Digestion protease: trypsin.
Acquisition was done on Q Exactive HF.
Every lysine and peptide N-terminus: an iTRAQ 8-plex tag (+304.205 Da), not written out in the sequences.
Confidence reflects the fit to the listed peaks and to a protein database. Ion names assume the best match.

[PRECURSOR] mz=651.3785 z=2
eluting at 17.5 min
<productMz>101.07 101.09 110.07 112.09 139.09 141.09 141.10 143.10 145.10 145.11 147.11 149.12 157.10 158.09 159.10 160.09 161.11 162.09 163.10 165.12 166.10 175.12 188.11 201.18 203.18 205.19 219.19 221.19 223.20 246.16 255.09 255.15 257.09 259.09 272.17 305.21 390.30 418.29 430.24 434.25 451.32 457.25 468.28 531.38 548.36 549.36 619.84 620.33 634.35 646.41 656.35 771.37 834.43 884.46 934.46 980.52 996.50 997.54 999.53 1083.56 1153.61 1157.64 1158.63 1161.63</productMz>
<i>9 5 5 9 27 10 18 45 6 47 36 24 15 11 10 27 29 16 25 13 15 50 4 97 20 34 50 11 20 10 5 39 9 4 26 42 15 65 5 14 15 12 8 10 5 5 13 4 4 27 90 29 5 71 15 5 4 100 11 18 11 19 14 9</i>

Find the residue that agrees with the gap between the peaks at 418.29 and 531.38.
A gap of 113.09 fits leucine or isoleucine (L/I), residue mass 113.08.

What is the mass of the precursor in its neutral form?
The expression (m/z − 1.00728) × 2 evaluates to 1300.742 Da.

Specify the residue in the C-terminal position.
That is arginine (R).

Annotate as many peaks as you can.
  175.12 y1
  272.17 y2
  457.25 y4
  656.35 y6
  771.37 y7
  884.46 y8
  418.29 b1
  531.38 b2
  646.41 b3
  158.09 y1-NH3
  255.15 y2-NH3
  390.30 a1
  101.07 imm(Q)
  112.09 imm(R-NH3)
  305.21 cleaved tag

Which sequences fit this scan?
ILDAQGQPR (prob. 99%)

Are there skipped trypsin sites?
No, none.

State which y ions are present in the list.
y1, y2, y4, y6, y7 and y8.

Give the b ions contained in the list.
b1, b2 and b3.